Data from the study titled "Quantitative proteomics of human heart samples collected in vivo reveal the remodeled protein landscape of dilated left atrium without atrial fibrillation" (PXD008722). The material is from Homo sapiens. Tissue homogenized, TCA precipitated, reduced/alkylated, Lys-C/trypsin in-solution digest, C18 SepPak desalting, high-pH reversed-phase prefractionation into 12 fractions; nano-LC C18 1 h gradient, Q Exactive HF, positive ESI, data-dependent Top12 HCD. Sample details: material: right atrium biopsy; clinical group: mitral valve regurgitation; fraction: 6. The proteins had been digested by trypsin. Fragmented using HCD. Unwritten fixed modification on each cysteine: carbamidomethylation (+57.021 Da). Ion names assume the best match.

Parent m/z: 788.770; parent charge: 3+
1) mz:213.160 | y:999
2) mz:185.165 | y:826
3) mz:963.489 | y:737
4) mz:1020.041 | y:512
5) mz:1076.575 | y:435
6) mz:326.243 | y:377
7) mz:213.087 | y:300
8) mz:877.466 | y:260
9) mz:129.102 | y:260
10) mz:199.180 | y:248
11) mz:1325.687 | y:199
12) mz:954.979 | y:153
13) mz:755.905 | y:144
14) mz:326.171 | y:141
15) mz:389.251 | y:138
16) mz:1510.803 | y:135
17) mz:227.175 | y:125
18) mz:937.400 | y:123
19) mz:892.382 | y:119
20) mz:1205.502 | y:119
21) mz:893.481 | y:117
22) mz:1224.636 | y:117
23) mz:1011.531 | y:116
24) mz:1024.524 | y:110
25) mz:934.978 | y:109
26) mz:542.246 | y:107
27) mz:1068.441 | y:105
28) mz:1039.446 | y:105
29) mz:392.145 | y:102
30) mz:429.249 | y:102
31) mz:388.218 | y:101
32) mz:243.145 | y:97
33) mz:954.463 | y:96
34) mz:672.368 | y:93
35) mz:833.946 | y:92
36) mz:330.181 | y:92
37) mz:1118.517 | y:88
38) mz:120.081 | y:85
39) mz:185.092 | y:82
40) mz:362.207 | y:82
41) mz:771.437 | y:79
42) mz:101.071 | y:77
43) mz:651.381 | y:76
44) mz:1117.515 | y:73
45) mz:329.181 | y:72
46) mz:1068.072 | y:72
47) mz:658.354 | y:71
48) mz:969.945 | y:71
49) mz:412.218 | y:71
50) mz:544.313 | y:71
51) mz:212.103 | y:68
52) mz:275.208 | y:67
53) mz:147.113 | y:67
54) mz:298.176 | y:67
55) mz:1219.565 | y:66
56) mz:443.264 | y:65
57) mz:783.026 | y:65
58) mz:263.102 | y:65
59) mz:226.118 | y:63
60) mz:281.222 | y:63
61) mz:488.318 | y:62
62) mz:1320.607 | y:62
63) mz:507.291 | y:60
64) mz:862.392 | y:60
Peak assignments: 213.16 b(2); 185.17 a(2); 963.49 y(18)^2; 1020.04 y(19)^2; 1076.58 y(20)^2; 326.24 b(3); 877.47 y(16)^2; 129.10 y(1)-H2O; 199.18 int II-CO; 1325.69 y(11); 954.98 y(18)-NH3^2; 755.91 y(13)^2; 389.25 y(3); 1510.80 y(13); 227.18 int II; 893.48 y(7); 1224.64 y(10); 1024.52 y(8); 934.98 y(17)^2; 243.15 int NK; 833.95 y(15)^2; 101.07 Imm-Q; 651.38 y(5); 275.21 y(2); 147.11 y(1); 488.32 y(4)
Match: VIILGDSGVGKTSLMNQYVNKK - almost certain
Modifications: none
Calculated mass: 2363.2883 Da
Explained intensity: 66%
Cleavages seen: 16 of 21
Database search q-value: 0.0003
Protein match: Ras-related protein Rab-7a (RAB7A, P51149)
Position in protein: 11-32
Measured neutral mass: 2363.288 Da
Residues whose order the peaks leave open: V1-I2, G8-V9, G10-K11, S13-L14, N16-Q17